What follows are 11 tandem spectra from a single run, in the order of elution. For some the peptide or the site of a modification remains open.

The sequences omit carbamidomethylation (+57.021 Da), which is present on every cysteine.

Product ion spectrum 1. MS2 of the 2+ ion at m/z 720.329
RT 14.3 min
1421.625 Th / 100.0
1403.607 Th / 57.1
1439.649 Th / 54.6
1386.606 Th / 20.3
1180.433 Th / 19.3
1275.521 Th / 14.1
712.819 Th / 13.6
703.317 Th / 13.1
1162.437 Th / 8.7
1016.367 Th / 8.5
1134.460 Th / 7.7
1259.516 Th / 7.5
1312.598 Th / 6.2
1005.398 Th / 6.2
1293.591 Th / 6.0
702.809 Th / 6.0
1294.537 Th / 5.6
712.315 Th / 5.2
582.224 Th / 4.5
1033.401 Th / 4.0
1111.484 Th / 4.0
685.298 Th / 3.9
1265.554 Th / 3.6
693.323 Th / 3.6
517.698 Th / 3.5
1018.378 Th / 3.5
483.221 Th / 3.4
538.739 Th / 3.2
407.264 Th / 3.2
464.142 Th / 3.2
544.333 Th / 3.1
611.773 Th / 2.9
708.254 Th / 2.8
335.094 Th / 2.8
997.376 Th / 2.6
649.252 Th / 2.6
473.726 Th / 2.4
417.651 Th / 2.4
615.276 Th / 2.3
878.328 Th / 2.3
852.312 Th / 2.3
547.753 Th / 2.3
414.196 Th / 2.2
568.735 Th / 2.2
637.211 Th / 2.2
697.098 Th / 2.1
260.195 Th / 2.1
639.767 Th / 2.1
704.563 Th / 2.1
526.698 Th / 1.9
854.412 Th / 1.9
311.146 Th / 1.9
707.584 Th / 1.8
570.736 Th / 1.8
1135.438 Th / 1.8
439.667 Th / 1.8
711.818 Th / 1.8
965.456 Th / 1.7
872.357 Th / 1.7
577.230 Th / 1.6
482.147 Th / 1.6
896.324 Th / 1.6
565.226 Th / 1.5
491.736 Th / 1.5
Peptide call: QAEEEREHFLK with an aluminium ion in place of three protons (+23.958 Da) (unlocalised) [low]
Observed mass: 1438.643 Da
Peak labels:
  260.195 y2
  407.264 y3
  544.333 y4
  482.147 b4
  896.324 b7
  1033.401 b8
  611.773 y9-H2O++
  1293.591 y10-H2O
  335.094 b3-H2O
  464.142 b4-H2O
  878.328 b7-H2O
  439.667 b7-H2O++
  1016.367 b8-NH3
  1162.437 b9-H2O
  582.224 b9-NH3++
  1275.521 b10-H2O
  1005.398 a8
  711.818 p-NH3++
  1439.649 p

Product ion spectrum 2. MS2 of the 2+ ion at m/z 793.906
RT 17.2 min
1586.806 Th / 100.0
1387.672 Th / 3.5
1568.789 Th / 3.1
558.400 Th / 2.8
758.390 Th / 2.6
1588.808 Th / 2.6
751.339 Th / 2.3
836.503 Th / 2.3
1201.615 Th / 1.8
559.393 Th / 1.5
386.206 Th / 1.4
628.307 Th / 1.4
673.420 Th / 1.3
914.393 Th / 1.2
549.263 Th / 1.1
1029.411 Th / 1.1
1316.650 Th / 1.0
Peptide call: AKADYSDYN[Deamidated]AVIKK [high]
PTMs: deamidation on N9; Chemical formula: C71H111N17O24; Theoretical neutral mass: 1585.7988 Da; Matched intensity: 94%; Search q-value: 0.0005; From protein: Hypothetical lipoprotein (Fjoh_2342, A5FHF7); Protein's organism: Flavobacterium johnsoniae; Observed mass: 1585.797 Da
Peak labels:
  558.400 y5
  673.420 y6
  836.503 y7
  1201.615 y10
  1316.650 y11
  1387.672 y12
  758.390 y13++
  386.206 b4
  549.263 b5
  751.339 b7
  914.393 b8
  1029.411 b9
  1586.806 p

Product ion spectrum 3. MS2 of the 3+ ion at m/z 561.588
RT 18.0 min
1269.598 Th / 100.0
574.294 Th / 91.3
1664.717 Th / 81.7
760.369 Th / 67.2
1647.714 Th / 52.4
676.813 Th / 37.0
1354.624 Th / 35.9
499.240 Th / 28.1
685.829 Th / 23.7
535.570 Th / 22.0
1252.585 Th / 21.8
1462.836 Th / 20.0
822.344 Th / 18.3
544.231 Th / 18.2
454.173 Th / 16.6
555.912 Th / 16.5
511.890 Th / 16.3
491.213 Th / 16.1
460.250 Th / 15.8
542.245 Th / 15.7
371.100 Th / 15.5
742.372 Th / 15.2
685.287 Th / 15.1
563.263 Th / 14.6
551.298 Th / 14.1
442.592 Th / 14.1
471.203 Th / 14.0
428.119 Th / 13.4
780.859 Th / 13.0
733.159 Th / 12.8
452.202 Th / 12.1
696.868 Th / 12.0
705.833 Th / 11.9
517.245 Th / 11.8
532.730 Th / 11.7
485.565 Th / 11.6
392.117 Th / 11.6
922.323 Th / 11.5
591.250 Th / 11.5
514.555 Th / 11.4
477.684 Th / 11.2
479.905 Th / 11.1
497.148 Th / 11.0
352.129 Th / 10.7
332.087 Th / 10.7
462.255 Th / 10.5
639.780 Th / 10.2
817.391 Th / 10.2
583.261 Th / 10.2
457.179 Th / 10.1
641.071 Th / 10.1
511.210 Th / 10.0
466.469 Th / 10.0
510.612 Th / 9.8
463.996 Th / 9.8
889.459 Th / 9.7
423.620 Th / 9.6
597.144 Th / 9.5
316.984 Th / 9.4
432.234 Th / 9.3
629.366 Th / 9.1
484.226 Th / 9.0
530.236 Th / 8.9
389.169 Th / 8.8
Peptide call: DNT[Dehydrated]TGVDHTWNGVER [very low]; else DNTT[Dehydrated]GVDHTWNGVER [very low]; else D[Dehydrated]NTTGVDHTWNGVER [very low]; else DNTTGVD[Dehydrated]HTWNGVER [very low]
Observed mass: 1681.742 Da
Peak labels, taking the likeliest candidate:
  460.250 y4
  574.294 y5
  760.369 y6
  1269.598 y11
  685.829 y12++
  685.287 b7
  822.344 b8
  742.372 y6-H2O
  1252.585 y11-NH3
  676.813 y12-H2O++
  555.912 p-NH3+++

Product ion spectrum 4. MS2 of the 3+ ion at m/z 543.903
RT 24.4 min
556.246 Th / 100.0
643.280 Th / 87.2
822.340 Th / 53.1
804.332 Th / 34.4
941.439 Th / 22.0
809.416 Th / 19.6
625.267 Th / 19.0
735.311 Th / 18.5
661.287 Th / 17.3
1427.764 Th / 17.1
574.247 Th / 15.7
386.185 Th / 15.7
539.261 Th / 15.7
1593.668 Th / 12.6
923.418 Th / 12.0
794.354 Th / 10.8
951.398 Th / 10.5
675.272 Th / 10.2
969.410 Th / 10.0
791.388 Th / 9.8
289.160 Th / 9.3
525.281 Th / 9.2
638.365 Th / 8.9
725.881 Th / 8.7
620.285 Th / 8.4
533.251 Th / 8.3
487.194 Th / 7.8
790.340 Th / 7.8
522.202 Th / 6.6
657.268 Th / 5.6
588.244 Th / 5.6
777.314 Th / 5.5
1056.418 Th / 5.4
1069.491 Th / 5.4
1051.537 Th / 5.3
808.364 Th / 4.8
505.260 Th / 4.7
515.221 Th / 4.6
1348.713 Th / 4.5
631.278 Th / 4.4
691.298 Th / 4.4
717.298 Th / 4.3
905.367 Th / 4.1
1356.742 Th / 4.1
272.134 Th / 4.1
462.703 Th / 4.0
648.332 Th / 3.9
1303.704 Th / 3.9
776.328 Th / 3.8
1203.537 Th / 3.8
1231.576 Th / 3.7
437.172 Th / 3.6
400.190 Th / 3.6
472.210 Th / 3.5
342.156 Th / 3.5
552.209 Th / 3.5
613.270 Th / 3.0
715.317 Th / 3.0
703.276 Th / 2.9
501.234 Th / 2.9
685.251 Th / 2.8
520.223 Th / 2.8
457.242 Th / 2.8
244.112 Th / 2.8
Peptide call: FTHFSDSFSSSE[Dehydrated]NR [very low]; else FTHFSDSFSSS[Dehydrated]ENR [very low]; else FTHFSDSFSS[Dehydrated]SENR [very low]
Observed mass: 1628.687 Da
Peak labels, taking the likeliest candidate:
  289.160 y2
  400.190 y3
  244.112 y4++
  574.247 y5
  661.287 y6
  808.364 y7
  691.298 y12++
  386.185 b3
  533.251 b4
  620.285 b5
  735.311 b6
  822.340 b7
  969.410 b8
  272.134 y2-NH3
  556.246 y5-H2O
  643.280 y6-H2O
  790.340 y7-H2O
  717.298 b6-H2O
  804.332 b7-H2O
  951.398 b8-H2O
  487.194 internal-HFSD

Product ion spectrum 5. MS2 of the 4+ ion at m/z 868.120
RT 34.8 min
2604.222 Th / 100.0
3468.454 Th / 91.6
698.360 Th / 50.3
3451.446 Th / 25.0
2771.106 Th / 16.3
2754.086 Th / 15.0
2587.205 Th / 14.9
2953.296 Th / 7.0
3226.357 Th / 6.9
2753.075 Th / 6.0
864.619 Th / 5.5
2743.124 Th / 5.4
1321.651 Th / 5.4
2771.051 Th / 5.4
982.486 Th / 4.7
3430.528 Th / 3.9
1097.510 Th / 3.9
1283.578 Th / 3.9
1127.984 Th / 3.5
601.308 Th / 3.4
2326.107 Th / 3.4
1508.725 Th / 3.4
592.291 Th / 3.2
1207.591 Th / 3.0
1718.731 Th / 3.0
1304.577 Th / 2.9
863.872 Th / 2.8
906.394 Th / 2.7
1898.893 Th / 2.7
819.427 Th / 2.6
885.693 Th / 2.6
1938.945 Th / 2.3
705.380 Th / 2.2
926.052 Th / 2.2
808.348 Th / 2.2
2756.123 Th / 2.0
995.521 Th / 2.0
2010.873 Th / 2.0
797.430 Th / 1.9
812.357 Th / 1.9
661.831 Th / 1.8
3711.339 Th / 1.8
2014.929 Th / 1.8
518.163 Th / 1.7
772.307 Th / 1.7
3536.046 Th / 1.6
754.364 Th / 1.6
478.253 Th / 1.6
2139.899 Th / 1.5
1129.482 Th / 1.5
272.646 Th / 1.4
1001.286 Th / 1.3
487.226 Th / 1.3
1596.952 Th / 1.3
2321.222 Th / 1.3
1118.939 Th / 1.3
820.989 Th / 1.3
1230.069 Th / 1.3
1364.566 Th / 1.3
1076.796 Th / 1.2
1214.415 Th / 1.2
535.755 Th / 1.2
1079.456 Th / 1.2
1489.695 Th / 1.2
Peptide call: ENGGCPFLDADKDGVLDKDDDCPTVPGPASNR + a calcium ion in place of two protons (+37.947 Da) (site open) [low]
Observed mass: 3468.451 Da
Peak labels:
  272.646 y5++
  601.308 y6
  698.360 y7
  797.430 y8
  995.521 y10
  3226.357 y30
  518.163 b5
  1304.577 b12
  772.307 b21+++
  2754.086 b25-H2O
  863.872 p-NH3++++

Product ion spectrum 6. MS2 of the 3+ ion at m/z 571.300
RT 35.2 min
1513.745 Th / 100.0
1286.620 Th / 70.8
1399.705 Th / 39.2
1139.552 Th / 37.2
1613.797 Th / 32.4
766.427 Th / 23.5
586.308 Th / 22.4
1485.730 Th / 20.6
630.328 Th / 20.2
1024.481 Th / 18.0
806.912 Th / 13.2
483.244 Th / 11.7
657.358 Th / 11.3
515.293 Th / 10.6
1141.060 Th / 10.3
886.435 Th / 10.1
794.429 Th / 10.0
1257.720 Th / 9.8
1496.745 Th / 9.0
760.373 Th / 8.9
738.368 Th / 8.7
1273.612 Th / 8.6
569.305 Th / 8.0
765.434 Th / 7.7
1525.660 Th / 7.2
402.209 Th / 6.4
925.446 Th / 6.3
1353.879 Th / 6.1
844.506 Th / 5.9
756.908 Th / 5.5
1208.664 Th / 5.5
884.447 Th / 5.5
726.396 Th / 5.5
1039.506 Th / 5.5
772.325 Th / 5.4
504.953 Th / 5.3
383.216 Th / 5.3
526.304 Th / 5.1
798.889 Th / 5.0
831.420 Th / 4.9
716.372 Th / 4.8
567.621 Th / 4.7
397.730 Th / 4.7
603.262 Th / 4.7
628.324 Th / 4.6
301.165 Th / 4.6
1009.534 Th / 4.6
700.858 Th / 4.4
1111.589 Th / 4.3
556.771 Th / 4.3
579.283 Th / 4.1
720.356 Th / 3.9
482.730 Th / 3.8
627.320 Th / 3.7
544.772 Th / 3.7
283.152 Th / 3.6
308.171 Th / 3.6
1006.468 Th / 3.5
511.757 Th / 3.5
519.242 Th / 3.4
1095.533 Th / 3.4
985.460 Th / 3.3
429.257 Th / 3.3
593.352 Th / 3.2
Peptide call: VVNLFTEDHAALTGS[Dehydrated]R [medium]; else VVNLFTEDHAALT[Dehydrated]GSR [very low]
Observed mass: 1710.878 Da
Peak labels, taking the likeliest candidate:
  301.165 y3
  402.209 y4
  515.293 y5
  794.429 y8
  1139.552 y11
  1286.620 y12
  1399.705 y13
  1513.745 y14
  806.912 y15++
  283.152 y3-H2O
  569.305 y6-NH3

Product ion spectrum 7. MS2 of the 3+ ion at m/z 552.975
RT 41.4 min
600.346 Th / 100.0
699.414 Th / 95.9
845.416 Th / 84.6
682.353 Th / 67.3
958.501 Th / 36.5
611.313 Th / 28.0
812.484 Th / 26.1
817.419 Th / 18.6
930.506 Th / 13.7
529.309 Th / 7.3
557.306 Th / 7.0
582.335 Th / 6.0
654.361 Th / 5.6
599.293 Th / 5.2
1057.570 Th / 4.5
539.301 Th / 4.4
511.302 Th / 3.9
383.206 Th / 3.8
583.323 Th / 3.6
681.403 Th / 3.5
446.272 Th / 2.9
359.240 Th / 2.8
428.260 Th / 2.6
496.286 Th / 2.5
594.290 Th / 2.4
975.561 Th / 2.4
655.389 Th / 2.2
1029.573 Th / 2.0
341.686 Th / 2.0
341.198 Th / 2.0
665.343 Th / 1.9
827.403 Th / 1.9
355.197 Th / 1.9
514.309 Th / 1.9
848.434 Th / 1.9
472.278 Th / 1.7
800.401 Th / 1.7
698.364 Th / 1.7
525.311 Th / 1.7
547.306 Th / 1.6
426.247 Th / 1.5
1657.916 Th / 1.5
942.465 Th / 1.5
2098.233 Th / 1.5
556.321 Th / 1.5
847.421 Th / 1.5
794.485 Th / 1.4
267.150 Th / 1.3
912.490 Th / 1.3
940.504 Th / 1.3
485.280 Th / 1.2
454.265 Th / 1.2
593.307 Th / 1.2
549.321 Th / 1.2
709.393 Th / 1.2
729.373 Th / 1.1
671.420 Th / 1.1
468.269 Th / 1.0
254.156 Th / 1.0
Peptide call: RPELDAYLVAT[Dehydrated]SIAR [medium]; else RPELDAYLVATS[Dehydrated]IAR [very low]
From protein: Small ribosomal subunit protein uS3 (rpsC, A5FMZ4); Protein's organism: Flavobacterium johnsoniae; Observed mass: 1655.903 Da
Peak labels, taking the likeliest candidate:
  359.240 y3
  446.272 y4
  529.309 y5
  600.346 y6
  699.414 y7
  975.561 y9
  383.206 b3
  496.286 b4
  611.313 b5
  682.353 b6
  845.416 b7
  958.501 b8
  1057.570 b9
  428.260 y4-H2O
  511.302 y5-H2O
  582.335 y6-H2O
  583.323 y6-NH3
  681.403 y7-H2O
  794.485 y8-H2O
  1029.573 y10-NH3
  593.307 b5-H2O
  594.290 b5-NH3
  827.403 b7-H2O
  654.361 a6
  817.419 a7
  930.506 a8
  547.306 p-NH3+++
  355.197 internal-AT[Dehydrated]SI

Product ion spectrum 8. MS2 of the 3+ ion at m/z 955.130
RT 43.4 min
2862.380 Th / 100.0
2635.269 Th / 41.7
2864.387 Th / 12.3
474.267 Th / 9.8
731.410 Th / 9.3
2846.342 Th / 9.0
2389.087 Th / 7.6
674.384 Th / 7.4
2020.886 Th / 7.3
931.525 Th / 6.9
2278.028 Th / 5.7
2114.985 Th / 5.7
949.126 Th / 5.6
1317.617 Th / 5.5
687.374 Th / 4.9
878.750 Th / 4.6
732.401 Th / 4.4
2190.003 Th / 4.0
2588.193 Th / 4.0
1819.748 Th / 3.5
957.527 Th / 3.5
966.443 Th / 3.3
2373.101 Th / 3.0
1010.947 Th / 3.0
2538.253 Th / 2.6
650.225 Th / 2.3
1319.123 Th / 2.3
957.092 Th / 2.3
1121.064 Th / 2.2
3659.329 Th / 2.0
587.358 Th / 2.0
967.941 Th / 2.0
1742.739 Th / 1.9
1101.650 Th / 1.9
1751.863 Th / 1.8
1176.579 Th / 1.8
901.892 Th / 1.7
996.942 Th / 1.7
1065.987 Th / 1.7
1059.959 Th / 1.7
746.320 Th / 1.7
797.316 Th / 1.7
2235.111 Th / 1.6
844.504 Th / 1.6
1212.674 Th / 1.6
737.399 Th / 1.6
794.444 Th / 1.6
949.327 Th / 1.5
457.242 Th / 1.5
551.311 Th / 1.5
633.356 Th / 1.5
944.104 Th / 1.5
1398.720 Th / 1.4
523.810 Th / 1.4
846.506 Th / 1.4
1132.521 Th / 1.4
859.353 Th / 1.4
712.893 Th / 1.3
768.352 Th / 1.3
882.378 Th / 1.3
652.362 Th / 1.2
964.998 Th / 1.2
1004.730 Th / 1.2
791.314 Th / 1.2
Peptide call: NIPDADPESGLGSNVGSQGLSIGSLPTTR with an aluminium ion in place of three protons (+23.958 Da) (unlocalised) [low]
Observed mass: 2862.368 Da
Peak labels:
  474.267 y4
  587.358 y5
  674.384 y6
  731.410 y7
  844.504 y8
  931.525 y9
  551.311 y11++
  687.374 y14++
  650.225 b6
  1819.748 b19
  2190.003 b23
  2588.193 b27
  457.242 y4-NH3
  1212.674 y12-NH3
  2114.985 b22-H2O
  2373.101 b25-NH3
  949.126 p-H2O+++

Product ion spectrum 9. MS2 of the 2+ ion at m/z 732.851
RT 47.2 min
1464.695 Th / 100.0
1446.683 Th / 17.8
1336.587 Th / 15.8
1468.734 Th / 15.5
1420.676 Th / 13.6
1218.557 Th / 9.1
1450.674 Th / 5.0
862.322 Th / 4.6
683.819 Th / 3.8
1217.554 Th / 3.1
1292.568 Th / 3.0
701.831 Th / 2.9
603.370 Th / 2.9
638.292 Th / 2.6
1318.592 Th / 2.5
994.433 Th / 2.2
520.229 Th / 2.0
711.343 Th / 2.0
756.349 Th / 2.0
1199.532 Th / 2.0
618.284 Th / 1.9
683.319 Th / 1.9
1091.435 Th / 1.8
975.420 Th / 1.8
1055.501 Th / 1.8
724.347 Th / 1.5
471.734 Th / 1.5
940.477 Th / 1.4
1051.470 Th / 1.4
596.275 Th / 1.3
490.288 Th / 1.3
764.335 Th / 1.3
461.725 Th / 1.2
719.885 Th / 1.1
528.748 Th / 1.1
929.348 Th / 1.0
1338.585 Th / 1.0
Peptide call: VFYDAIDIIETK plus a calcium ion in place of two protons (+37.947 Da), site not determined [fairly high]
From protein: Small ribosomal subunit protein uS7 (rpsG, A5FMY4); Protein's organism: Flavobacterium johnsoniae; Observed mass: 1463.687 Da
Peak labels:
  490.288 y4
  603.370 y5
  756.349 y6
  940.477 y8
  1055.501 y9
  1218.557 y10
  683.319 y11++
  596.275 b5
  862.322 b7
  975.420 b8
  1217.554 b10
  1318.592 b11
  461.725 y8-H2O++
  1199.532 b10-H2O
  724.347 p-NH3++
  1464.695 p

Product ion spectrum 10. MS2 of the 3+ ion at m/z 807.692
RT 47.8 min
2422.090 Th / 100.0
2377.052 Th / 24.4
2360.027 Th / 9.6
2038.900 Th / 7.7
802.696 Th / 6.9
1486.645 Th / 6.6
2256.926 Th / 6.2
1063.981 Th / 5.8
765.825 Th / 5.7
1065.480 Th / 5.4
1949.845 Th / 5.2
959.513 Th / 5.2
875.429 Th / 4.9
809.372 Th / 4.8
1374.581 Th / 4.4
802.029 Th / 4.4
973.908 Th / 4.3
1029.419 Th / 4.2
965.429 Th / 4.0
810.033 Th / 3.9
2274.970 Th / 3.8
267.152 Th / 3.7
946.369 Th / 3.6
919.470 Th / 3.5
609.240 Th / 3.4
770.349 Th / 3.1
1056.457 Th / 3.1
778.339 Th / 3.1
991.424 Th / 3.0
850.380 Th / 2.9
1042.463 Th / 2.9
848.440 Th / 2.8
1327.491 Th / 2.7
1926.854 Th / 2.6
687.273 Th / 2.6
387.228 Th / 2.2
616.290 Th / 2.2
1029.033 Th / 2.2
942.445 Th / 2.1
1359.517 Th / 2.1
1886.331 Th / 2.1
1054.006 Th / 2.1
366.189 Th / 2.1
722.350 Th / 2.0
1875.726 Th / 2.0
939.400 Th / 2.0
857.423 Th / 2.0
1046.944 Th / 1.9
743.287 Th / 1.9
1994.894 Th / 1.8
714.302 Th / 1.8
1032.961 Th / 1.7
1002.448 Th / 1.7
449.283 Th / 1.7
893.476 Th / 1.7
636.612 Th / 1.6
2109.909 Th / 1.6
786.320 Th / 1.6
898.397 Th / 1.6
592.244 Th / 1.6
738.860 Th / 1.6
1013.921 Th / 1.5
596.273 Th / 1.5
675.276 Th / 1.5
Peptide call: FFAENLGILDNNTADDAVTTVK plus an iron(III) ion in place of three protons (+52.911 Da), site not determined [low]
Observed mass: 2420.054 Da
Peak labels:
  848.440 y8
  919.470 y9
  850.380 y16++
  1926.854 y18
  1063.981 y20++
  722.350 b6
  2274.970 b21
  616.290 y12-NH3++
  898.397 y17-NH3++
  2038.900 y19-NH3
  2109.909 y20-NH3
  592.244 b5-NH3
  875.429 b8-NH3
  2256.926 b21-H2O
  267.152 a2
  802.029 p-NH3+++

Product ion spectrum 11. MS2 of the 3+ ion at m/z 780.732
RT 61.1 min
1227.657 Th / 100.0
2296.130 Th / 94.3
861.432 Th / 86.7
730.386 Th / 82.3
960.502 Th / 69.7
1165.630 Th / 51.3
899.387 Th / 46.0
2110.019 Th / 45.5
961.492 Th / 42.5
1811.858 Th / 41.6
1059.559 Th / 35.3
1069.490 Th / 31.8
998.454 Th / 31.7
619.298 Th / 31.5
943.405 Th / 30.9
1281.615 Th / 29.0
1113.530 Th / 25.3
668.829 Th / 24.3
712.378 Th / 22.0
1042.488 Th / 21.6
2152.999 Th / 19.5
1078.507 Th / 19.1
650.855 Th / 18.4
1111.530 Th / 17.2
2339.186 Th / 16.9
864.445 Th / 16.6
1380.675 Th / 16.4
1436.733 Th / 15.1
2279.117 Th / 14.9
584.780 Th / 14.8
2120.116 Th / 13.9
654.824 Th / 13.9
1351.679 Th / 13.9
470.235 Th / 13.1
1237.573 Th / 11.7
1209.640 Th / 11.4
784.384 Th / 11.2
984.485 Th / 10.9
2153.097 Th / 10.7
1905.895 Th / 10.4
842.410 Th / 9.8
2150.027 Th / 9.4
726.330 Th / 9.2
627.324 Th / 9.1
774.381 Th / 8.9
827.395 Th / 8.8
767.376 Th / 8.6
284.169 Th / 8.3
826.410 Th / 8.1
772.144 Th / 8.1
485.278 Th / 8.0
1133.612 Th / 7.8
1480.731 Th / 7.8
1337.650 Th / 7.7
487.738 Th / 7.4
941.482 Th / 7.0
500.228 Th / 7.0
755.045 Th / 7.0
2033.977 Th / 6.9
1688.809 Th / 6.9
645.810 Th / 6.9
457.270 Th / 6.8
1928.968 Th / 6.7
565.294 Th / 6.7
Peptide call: SVGQITAFDVAPAVVMFLGEHK and an aluminium ion in place of three protons (+23.958 Da), position not fixed by the fragments [fairly high]
From protein: Outer membrane protein beta-barrel domain-containing protein (Fjoh_1311, A5FKD0); Protein's organism: Flavobacterium johnsoniae; Observed mass: 2339.174 Da
Peak labels:
  284.169 y2
  470.235 y4
  730.386 y6
  861.432 y7
  960.502 y8
  1059.559 y9
  1227.657 y11
  842.410 y15++
  485.278 b5
  943.405 b9
  1042.488 b10
  1113.530 b11
  1281.615 b13
  1380.675 b14
  712.378 y6-H2O
  1209.640 y11-H2O

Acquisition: The material is from Flavobacterium johnsoniae. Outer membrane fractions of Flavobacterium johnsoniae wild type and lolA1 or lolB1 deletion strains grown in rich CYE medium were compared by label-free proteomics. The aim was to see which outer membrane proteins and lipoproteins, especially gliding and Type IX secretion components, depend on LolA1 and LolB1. Proteolysis: trypsin. MS used: timsTOF Pro.